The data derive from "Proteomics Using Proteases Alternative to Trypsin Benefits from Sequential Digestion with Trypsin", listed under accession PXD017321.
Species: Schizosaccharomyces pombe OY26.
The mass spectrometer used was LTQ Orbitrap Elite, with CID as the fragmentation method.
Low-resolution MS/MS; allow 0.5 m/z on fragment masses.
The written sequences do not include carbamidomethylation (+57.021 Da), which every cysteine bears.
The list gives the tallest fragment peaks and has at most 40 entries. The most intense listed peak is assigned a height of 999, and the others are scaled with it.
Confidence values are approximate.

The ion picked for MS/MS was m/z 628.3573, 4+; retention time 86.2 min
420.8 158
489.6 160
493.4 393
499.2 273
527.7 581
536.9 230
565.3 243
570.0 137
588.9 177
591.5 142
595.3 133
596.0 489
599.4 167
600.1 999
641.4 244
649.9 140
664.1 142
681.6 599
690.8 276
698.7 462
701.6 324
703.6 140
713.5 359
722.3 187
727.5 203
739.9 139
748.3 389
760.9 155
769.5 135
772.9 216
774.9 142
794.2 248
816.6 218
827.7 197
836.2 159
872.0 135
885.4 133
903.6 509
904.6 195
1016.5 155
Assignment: DLRAGQKAQVAEKVISDTLRAQL
P(correct): 0.99
Mods: none; Calculated mass: 2509.3976 Da; Matched intensity: 29%; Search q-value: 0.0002; Protein's organism: Schizosaccharomyces pombe; Neutral mass: 2509.400 Da
What each peak is: 701.6 [y6], 816.6 [y7 +D], 903.6 [y8 +S], 1016.5 [y9 +I], 836.2 [y15^2], 641.4 [b6], 769.5 [b7 +K], 420.8 [b8^2 +A], 570.0 [b11^2 +QVA], 698.7 [b13^2 +EK], 748.3 [b14^2 +V], 904.6 [y8 isotope]